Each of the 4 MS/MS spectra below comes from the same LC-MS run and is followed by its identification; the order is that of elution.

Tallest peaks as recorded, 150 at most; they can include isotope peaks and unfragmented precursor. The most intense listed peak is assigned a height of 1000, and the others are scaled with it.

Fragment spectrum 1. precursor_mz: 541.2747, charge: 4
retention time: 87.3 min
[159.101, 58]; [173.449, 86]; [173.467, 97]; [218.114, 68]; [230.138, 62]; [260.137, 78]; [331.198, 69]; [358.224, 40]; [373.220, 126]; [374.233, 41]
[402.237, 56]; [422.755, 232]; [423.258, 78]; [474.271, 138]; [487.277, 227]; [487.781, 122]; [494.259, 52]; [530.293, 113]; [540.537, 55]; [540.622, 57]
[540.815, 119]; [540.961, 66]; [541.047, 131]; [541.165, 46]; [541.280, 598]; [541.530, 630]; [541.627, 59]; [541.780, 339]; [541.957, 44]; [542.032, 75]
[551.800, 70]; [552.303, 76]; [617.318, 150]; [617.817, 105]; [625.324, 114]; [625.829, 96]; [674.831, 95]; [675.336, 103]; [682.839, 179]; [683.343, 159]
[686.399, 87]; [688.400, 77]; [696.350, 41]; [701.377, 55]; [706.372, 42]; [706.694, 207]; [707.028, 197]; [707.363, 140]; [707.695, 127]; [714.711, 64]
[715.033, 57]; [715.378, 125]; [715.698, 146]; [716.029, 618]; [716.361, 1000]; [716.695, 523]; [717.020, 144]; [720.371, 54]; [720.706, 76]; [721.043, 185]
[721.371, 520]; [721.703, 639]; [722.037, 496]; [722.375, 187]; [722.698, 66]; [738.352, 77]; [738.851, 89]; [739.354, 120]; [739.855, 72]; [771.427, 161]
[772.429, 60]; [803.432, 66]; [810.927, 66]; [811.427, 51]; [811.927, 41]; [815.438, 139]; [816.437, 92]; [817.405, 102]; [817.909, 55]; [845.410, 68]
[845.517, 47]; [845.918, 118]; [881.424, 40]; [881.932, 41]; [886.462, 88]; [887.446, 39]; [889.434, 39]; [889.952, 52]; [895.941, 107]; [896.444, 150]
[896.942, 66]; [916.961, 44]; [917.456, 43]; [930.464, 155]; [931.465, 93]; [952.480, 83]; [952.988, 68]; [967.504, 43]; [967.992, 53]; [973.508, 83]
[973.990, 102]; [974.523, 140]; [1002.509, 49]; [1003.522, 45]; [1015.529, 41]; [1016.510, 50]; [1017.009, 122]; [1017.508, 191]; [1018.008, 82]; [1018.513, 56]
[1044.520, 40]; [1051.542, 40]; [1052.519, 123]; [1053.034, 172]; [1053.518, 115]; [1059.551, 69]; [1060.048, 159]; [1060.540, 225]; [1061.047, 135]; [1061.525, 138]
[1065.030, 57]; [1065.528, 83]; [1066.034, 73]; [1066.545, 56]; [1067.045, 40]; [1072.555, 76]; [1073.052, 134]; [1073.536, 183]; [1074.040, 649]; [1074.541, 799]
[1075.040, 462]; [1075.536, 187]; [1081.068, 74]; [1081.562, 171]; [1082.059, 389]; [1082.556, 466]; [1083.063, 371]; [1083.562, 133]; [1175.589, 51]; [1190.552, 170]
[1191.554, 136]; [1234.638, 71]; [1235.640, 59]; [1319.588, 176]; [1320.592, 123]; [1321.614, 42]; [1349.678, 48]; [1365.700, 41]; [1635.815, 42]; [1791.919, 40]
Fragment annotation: z2 +EK = 260.137 | z3 +L = 373.220 | z4 +T = 474.271 | z6 +IT = 688.400 | z7^2 +R = 422.755 | z8^2 +E = 487.277 | z9^2 +E = 551.800 | z10^2 +M = 617.318 | z11^2 +D = 674.831 | z12^2 +E = 739.354 | z13^2 +R = 817.405 | z14^2 +Q = 881.424 | z15^2 +A = 916.961 | z16^2 +L = 973.508 | c2 +EA = 218.114 | c3 +L = 331.198 | c4 +A = 402.237 | c5 +Q = 530.293 | c6 +R = 686.399 | c7 +E = 815.438 | c8 +D = 930.464 | c10 +ME = 1190.552 | c11 +E = 1319.588 | c12^2 +R = 738.352 | c14^2 +IT = 845.410 | c15^2 +T = 895.941 | c16^2 +L = 952.480 | c17^2 +E = 1017.009 | z3+H = 374.233 | z7+H = 845.517 | z10+H = 1234.638 | parent^4 = 541.280 | z7^2 iso1 = 423.258 | z8^2 iso1 = 487.781 | parent^4 iso1 = 541.530 | parent^4 iso2 = 541.780 | parent^4 iso3 = 542.032 | z9^2 iso1 = 552.303 | z10^2 iso1 = 617.817 | z11^2 iso1 = 675.336 | c12^2 iso1 = 738.851 | z12^2 iso1 = 739.855 | c7 iso1 = 816.437 | z13^2 iso1 = 817.909 | c14^2 iso1 = 845.918 | z14^2 iso1 = 881.932 | c15^2 iso1 = 896.444 | c15^2 iso2 = 896.942 | z15^2 iso1 = 917.456 | c8 iso1 = 931.465 | c16^2 iso1 = 952.988 | c17^2 iso1 = 1017.508 | c17^2 iso2 = 1018.008 | c17^2 iso3 = 1018.513 | c10 iso1 = 1191.554 | z10+H iso1 = 1235.640 | c11 iso1 = 1320.592
Peptide call: EALAQREDMEERITTLEK
Chance of being right: 99%

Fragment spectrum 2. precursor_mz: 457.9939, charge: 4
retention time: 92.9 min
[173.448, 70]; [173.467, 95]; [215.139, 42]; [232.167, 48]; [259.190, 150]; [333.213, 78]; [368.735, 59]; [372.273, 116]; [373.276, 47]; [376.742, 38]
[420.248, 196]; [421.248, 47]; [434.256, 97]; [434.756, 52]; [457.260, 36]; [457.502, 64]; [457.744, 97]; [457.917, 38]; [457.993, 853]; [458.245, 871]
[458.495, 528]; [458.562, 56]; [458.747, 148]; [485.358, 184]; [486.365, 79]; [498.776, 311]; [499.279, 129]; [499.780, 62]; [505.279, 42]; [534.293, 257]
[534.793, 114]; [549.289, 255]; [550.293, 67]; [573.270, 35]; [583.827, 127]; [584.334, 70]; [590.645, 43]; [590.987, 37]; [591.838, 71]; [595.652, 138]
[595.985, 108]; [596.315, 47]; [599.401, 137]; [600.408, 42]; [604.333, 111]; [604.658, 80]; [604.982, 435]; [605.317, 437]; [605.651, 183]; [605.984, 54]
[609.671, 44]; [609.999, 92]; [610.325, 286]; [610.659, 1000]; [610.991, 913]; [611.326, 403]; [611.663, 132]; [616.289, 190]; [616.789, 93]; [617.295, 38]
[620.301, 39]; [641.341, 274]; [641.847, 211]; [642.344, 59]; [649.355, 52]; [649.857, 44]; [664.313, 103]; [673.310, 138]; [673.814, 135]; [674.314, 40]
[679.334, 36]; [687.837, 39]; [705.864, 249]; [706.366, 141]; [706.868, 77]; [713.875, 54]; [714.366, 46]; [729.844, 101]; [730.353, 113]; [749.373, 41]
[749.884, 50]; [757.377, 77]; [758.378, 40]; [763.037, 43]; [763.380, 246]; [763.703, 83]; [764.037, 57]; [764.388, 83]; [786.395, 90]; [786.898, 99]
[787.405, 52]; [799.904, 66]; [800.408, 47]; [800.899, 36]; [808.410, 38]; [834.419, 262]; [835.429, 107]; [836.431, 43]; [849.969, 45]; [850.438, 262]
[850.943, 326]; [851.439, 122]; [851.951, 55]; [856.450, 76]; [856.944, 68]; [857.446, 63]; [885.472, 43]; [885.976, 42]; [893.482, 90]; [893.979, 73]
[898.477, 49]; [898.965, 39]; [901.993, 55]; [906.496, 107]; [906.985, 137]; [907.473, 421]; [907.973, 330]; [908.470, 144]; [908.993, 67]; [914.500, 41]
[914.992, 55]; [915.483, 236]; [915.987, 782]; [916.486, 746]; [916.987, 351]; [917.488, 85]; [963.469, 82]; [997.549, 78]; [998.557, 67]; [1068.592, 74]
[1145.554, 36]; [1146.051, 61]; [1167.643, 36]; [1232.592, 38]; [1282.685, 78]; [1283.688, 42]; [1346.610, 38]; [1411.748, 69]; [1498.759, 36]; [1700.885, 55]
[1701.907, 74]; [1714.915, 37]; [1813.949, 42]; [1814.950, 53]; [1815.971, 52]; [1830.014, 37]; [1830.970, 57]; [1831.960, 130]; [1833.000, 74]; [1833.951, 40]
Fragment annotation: z2 +KK = 259.190 | z3 +L = 372.273 | z4 +I = 485.358 | z6^2 +HN = 368.735 | z7^2 +M = 434.256 | z8^2 +E = 498.776 | z9^2 +A = 534.293 | z10^2 +V = 583.827 | z11^2 +D = 641.341 | z12^2 +E = 705.864 | z13^2 +S = 749.373 | z14^2 +T = 799.904 | z15^2 +I = 856.450 | c2 +TI = 232.167 | c3 +T = 333.213 | c4 +S = 420.248 | c5 +E = 549.289 | c6 +D = 664.313 | c7 +V = 763.380 | c8 +A = 834.419 | c9 +E = 963.469 | c11^2 +MH = 616.289 | c12^2 +N = 673.310 | c13^2 +I = 729.844 | c14^2 +L = 786.395 | c15^2 +K = 850.438 | z4+H = 486.365 | z5+H = 600.408 | z8+H = 997.549 | z9+H = 1068.592 | z11+H = 1282.685 | z13+H = 1498.759 | parent^4 = 457.993 | parent^3 = 610.325 | z3 iso1 = 373.276 | c4 iso1 = 421.248 | z7^2 iso1 = 434.756 | parent^4 iso1 = 458.245 | parent^4 iso2 = 458.495 | parent^4 iso3 = 458.747 | z8^2 iso1 = 499.279 | z8^2 iso2 = 499.780 | z9^2 iso1 = 534.793 | c5 iso1 = 550.293 | z10^2 iso1 = 584.334 | c11^2 iso1 = 616.789 | c11^2 iso2 = 617.295 | z11^2 iso1 = 641.847 | z11^2 iso2 = 642.344 | c12^2 iso1 = 673.814 | c12^2 iso2 = 674.314 | z12^2 iso1 = 706.366 | z12^2 iso2 = 706.868 | c13^2 iso1 = 730.353 | c7 iso1 = 764.388 | c14^2 iso1 = 786.898 | c14^2 iso2 = 787.405 | z14^2 iso1 = 800.408 | c8 iso1 = 835.429 | c8 iso2 = 836.431 | c15^2 iso1 = 850.943 | c15^2 iso2 = 851.439 | z15^2 iso1 = 856.944 | z15^2 iso2 = 857.446 | z8+H iso1 = 998.557 | z11+H iso1 = 1283.688
Peptide call: TITSEDVAEMHNILKK
Chance of being right: 99%

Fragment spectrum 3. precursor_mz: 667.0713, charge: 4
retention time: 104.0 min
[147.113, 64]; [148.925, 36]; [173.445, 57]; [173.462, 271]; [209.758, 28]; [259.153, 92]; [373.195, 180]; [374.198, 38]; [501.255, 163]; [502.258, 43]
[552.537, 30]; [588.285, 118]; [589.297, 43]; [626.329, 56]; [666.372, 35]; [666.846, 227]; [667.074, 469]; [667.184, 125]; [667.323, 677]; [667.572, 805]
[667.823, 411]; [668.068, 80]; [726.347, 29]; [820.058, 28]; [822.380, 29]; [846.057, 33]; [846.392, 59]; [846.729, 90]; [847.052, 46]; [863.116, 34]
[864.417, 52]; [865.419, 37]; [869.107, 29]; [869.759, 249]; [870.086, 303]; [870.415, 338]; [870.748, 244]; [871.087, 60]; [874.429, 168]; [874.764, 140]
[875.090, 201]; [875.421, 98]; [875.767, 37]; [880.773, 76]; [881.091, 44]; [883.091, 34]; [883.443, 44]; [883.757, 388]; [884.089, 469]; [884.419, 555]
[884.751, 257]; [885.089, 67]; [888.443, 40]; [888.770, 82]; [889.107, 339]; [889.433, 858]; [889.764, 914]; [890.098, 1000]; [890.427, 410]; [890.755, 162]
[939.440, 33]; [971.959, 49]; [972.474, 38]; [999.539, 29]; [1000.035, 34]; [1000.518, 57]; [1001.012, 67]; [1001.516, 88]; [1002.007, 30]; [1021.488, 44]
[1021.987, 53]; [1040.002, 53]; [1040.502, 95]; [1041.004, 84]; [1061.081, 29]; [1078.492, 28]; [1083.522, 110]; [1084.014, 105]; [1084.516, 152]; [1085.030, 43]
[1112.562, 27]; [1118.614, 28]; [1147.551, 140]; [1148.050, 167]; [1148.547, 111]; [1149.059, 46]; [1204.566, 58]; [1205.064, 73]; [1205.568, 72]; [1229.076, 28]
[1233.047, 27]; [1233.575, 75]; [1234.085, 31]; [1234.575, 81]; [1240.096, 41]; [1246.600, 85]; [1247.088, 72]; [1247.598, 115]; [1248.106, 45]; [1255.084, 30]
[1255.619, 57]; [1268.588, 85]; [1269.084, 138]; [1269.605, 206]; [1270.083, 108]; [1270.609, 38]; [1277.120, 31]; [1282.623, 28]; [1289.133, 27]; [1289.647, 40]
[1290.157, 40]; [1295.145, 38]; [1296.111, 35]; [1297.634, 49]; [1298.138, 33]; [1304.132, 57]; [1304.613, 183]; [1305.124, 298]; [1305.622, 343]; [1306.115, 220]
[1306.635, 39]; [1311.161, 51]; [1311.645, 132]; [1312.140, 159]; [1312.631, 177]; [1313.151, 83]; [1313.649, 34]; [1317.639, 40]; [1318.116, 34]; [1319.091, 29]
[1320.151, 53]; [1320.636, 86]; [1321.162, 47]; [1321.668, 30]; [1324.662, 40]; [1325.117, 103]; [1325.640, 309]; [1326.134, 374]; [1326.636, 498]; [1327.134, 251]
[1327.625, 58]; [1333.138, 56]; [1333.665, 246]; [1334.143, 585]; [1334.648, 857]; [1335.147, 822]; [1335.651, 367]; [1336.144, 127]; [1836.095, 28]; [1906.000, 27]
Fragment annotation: y1 +K = 147.113 | z2 +QK = 259.153 | z3 +N = 373.195 | z4 +Q = 501.255 | z5 +S = 588.285 | z8 +VDH = 939.440 | z21^2 = 1233.047 | z21^3 = 822.380 | c5 = 626.329 | c15^2 = 864.417 | c18^2 +VDH = 1040.002 | c19^2 +S = 1083.522 | c20^2 +Q = 1147.551 | c21^2 +N = 1204.566 | c22^2 +Q = 1268.588 | c22^3 = 846.057 | z5+H = 589.297 | parent^4 = 667.074 | parent^2 = 1333.138 | z3 iso1 = 374.198 | z4 iso1 = 502.258 | parent^4 iso1 = 667.323 | parent^4 iso2 = 667.572 | parent^4 iso3 = 667.823 | c22^3 iso1 = 846.392 | c22^3 iso2 = 846.729 | c18^2 iso1 = 1040.502 | c18^2 iso2 = 1041.004 | c20^2 iso1 = 1148.050 | c20^2 iso2 = 1148.547 | c20^2 iso3 = 1149.059 | c21^2 iso1 = 1205.064 | c21^2 iso2 = 1205.568 | c22^2 iso1 = 1269.084
Peptide call: LAYFNDIAVGAVC(+57.02)C(+57.02)RVDHSQNQK
Chance of being right: 90%

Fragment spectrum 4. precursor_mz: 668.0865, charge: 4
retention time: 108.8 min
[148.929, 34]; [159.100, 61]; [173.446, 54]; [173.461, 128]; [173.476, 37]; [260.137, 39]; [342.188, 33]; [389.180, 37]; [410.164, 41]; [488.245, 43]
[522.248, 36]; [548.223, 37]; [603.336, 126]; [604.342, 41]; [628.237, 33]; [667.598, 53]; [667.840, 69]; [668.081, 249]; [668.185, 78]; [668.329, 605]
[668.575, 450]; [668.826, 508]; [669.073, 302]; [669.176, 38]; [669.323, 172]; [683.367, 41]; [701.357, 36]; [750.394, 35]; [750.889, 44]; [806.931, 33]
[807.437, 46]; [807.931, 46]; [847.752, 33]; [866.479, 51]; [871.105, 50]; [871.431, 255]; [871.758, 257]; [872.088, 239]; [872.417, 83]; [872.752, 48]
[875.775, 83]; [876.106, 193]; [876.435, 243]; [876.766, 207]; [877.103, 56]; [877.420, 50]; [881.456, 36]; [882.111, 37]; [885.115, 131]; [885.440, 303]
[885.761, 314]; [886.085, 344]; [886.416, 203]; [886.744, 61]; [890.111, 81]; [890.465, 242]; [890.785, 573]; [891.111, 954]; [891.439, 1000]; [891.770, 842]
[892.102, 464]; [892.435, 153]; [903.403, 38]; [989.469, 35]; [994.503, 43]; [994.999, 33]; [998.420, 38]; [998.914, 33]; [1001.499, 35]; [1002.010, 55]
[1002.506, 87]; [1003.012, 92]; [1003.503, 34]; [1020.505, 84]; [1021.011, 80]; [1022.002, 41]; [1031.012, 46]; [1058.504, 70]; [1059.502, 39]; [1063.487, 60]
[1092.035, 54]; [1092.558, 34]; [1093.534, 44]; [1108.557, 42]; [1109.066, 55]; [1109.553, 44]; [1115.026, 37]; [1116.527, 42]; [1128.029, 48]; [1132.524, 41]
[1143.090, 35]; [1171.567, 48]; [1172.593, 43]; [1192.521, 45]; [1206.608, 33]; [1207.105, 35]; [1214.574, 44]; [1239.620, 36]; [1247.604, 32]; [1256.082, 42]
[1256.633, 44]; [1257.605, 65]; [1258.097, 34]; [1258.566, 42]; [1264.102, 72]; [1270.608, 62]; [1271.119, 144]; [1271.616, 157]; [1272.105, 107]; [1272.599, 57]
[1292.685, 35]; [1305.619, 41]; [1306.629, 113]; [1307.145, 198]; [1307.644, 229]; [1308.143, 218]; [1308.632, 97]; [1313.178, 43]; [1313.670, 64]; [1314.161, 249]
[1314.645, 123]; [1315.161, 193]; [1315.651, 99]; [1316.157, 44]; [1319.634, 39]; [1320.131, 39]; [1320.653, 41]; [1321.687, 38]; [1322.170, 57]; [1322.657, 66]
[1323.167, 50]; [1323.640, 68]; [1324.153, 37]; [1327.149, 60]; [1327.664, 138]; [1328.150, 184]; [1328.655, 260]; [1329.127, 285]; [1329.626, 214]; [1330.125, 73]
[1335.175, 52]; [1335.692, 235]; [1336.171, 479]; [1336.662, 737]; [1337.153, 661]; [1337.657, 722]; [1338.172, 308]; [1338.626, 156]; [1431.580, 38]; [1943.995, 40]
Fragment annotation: y5 = 603.336 | z2 +EK = 260.137 | z3 +E = 389.180 | z4 +V = 488.245 | z6 +NV = 701.357 | z9 +MPE = 1058.504 | z10 +L = 1171.567 | z16^2 = 994.503 | c6 = 683.367 | c6^2 = 342.188 | c12^2 = 750.394 | c13^2 +L = 806.931 | c18^2 = 1092.035 | c21^2 +VEE = 1270.608 | z9+H = 1059.502 | z10+H = 1172.593 | c11-H = 1335.692 | parent^2 = 1335.175 | y5 iso1 = 604.342 | c12^2 iso1 = 750.889 | c13^2 iso1 = 807.437 | z16^2 iso1 = 994.999 | c21^2 iso1 = 1271.119 | c21^2 iso2 = 1271.616
Peptide call: LLAAHC(+57.02)FIQHQYLMPENVVEEK
Chance of being right: 90%

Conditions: Sampled organism(s): Mus musculus. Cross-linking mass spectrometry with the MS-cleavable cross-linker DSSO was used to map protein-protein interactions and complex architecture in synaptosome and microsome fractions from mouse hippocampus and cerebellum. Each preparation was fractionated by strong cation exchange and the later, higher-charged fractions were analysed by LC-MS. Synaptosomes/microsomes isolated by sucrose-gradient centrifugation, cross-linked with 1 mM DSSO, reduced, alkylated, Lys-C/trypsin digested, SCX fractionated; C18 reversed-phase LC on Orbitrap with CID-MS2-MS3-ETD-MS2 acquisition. Conditions of this sample: run type: fraction series; strain: C57BL/6; material: cerebellum; extract: synaptosome fraction; treatment: DSSO cross-linking; fraction: SCX fraction 18. Proteolysis was carried out with trypsin. Fragment spectra were generated by ETD and measured on LTQ Orbitrap Elite.